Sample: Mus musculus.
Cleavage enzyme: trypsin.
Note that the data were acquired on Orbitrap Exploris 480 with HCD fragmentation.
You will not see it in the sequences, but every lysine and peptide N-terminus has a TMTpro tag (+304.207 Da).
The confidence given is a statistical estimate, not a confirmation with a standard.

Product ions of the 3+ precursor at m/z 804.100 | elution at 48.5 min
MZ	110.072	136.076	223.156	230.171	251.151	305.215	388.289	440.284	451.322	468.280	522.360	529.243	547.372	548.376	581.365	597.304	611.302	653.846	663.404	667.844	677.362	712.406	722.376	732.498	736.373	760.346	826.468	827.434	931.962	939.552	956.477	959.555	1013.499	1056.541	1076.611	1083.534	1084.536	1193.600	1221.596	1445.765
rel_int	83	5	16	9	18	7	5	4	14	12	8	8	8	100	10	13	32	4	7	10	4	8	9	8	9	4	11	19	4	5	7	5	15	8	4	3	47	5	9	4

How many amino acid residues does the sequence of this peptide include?
15 residues long.

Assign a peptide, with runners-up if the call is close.
* YLMDEGAHLHIYDPK (99%)

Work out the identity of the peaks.
  110.072 H immonium
  136.076 Y immonium
  223.156 int(HL-CO)
  251.151 int(HL)
  305.215 tag ion
  440.284 a(1)
  451.322 y(1)
  468.280 b(1)
  529.243 int(HIYD)
  548.376 y(2)
  581.365 b(2)
  611.302 b(8)++
  663.404 y(3)
  667.844 b(9)++
  712.406 b(3)
  736.373 b(10)++
  826.468 y(4)
  827.434 b(4)
  931.962 b(13)++
  939.552 y(5)
  956.477 b(5)
  1013.499 b(6)
  1056.541 a(7)
  1076.611 y(6)
  1084.536 b(7)
  1193.600 a(8)
  1221.596 b(8)

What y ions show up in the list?
y1, y2, y3, y4, y5 and y6.

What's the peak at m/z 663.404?
m/z 663.404 is assigned as y(3), that is, the last 3 residues (DPK), charge 1+.

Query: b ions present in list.
b1, b2, b3, b4, b5, b6, b7, b8, b9, b10 and b13.